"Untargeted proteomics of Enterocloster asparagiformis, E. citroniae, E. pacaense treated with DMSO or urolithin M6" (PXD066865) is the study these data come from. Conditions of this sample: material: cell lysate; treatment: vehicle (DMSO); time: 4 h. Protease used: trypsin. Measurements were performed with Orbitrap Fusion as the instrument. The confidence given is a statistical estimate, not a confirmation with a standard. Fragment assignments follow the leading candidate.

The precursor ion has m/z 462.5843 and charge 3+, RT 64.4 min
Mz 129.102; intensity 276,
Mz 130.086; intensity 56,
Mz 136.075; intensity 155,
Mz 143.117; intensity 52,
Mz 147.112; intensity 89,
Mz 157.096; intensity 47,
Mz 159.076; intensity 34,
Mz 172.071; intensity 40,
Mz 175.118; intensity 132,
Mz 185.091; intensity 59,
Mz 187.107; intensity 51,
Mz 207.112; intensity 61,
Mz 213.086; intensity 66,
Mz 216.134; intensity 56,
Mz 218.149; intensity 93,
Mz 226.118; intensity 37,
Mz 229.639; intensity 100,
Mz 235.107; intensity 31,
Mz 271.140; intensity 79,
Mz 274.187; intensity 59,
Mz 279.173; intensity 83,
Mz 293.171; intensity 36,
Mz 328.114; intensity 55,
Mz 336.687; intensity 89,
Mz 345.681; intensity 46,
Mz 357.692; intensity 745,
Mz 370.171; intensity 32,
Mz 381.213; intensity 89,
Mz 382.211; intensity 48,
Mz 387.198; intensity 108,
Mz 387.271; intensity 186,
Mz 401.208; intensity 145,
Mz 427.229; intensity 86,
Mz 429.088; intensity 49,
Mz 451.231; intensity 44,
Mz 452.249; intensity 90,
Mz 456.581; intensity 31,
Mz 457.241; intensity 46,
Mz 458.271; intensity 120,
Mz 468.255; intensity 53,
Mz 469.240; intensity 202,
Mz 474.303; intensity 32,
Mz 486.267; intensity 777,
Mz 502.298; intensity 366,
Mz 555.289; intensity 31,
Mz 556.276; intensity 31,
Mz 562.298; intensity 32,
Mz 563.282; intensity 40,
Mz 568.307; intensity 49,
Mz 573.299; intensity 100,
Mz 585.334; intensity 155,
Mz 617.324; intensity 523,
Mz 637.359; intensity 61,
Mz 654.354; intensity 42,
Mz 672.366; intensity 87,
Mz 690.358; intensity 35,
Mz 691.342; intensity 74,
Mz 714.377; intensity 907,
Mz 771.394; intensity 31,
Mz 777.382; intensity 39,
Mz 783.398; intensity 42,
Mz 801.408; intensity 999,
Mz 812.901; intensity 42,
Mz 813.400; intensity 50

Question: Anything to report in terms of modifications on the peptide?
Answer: No, none to report.

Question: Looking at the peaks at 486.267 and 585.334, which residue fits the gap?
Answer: It works out to 99.067, which fits valine (V) (residue mass 99.068).

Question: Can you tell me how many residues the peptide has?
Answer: Number of residues: 13.

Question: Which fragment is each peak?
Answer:
ion	m/z
y1 +R	175.12
y2 +V	274.19
y3 +L	387.27
y4 +D	502.30
y5 +D	617.32
y6 +P	714.38
y6^2	357.69
y7 +S	801.41
y7^2	401.21
b2 +SK	216.13
b4 +GN	387.20
b5 +V	486.27
b6 +V	585.33
b6^2	293.17
b7 +S	672.37
b7^2	336.69
y7-H2O	783.40
b4-NH3	370.17
b5-H2O	468.26
b5-NH3	469.24
b6-NH3	568.31
b7-H2O	654.35
a5	458.27
prec-H2O^3	456.58
int(SP-CO)	157.10
int(GN)	172.07
int(SP)	185.09
int(VS)	187.11
int(PD)	213.09
int(GNV)	271.14
int(PDD)	328.11

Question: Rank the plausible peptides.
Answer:
1. SKGNVVSPDDLVR 99%

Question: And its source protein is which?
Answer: Leucine--tRNA ligase (leuS, A0ABV2FTY5, Enterocloster citroniae), residues 584 to 596 (not unique: other genes encoding it, 2).

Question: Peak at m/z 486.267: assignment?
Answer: The ion b5 gives the peak at m/z 486.267; it corresponds to the first 5 residues (SKGNV), charge 1+.

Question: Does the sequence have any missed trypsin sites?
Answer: Yes: after K2 (1 in all).

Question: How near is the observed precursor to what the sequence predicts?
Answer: m/z (calc) = 462.5843; error = 0.0 ppm.